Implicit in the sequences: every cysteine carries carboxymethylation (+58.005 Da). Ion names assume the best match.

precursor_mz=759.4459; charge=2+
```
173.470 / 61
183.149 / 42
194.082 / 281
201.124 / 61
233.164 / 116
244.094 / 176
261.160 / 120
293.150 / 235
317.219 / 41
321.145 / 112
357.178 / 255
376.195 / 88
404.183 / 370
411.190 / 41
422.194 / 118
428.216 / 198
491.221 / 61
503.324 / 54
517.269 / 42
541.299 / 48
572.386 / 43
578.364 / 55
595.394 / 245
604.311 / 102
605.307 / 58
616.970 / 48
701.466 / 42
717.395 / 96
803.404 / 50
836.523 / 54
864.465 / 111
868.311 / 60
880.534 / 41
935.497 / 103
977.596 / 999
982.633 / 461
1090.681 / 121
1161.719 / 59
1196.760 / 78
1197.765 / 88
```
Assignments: 595.394 (y5+); 977.596 (y8+); 1090.681 (y9+); 1161.719 (y10+); 244.094 (b2+); 357.178 (b3+); 428.216 (b4+); 541.299 (b5+); 578.364 (y5-NH3+); 411.190 (b4-NH3+)
Assignment: DQLALPWVPPLLR [99%]
Modified residues: none | Monoisotopic mass: 1516.8766 Da | Mass error: +0.4 ppm | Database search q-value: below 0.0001 | Order not fixed by the main ion series: D1-Q2, P6-V8, P9-R13

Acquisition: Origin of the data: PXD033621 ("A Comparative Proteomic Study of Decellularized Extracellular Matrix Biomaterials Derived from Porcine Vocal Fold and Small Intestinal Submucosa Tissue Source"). Source species: Sus scrofa. Sample details: material: vocal fold; treatment: decellularized. Enzymatic digestion was performed using trypsin. Data were collected on Orbitrap Fusion.